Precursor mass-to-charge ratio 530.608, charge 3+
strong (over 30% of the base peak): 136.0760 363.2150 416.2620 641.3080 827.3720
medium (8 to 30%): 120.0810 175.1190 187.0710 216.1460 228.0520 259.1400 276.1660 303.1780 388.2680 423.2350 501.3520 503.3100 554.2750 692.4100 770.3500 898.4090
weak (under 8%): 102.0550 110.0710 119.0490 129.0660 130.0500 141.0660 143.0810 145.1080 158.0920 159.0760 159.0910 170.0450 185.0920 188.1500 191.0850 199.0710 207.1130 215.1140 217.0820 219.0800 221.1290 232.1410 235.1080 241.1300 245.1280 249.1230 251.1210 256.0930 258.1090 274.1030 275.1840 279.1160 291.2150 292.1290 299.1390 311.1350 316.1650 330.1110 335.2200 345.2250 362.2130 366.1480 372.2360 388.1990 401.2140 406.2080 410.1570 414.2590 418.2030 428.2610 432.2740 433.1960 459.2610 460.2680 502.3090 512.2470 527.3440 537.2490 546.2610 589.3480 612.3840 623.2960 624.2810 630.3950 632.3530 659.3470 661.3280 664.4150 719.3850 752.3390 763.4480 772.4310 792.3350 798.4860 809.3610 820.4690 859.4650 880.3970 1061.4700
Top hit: [+144.1021]-SALLYAGESMFTR, very high, 99%
Modified residues: an iTRAQ 4-plex tag on the N-terminus | Elemental formula: C68[13C]3H112N17[15N]O21S | Calculated mass: 1588.8041 Da | Intensity explained: 74% | Protein's organism: Mus musculus | Neutral mass: 1588.802 Da | Specificity: one end was not made by the enzyme | Order not shown by the fragments: none
Explained peaks: 102.0550 -> immonium E, 120.0810 -> immonium F, 129.0660 -> AG internal, 136.0760 -> immonium Y, 145.1080 -> cleaved tag, 158.0920 -> y1-NH3, 159.0760 -> GE-CO internal, 175.1190 -> y1, 187.0710 -> GE internal, 191.0850 -> SM-CO internal, 199.0710 -> ES-H2O internal, 207.1130 -> YA-CO internal, 217.0820 -> ES internal, 219.0800 -> SM internal, 221.1290 -> FT-CO internal, 232.1410 -> b1, 235.1080 -> YA internal, 249.1230 -> FT internal, 251.1210 -> MF-CO internal, 256.0930 -> GES-H2O internal, 258.1090 -> AGE internal, 259.1400 -> y2-NH3, 274.1030 -> GES internal, 275.1840 -> a2, 276.1660 -> y2, 279.1160 -> MF internal, 292.1290 -> YAG internal, 303.1780 -> b2, 366.1480 -> SMF internal, 388.2680 -> a3, 406.2080 -> y3-NH3, 416.2620 -> b3, 423.2350 -> y3, 537.2490 -> y4-NH3, 554.2750 -> y4, 623.2960 -> y5-H2O, 624.2810 -> y5-NH3, 641.3080 -> y5, 664.4150 -> a5, 692.4100 -> b5, 752.3390 -> y6-H2O, 763.4480 -> b6, 770.3500 -> y6, 809.3610 -> y7-H2O, 820.4690 -> b7, 827.3720 -> y7, 880.3970 -> y8-H2O, 898.4090 -> y8, 1061.4700 -> y9

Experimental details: Sample from Mus musculus. Sample details: material: sperm; itraq mix: Cmtm4 knockout and wild type. Digestion protease: trypsin. Instrument | Q Exactive.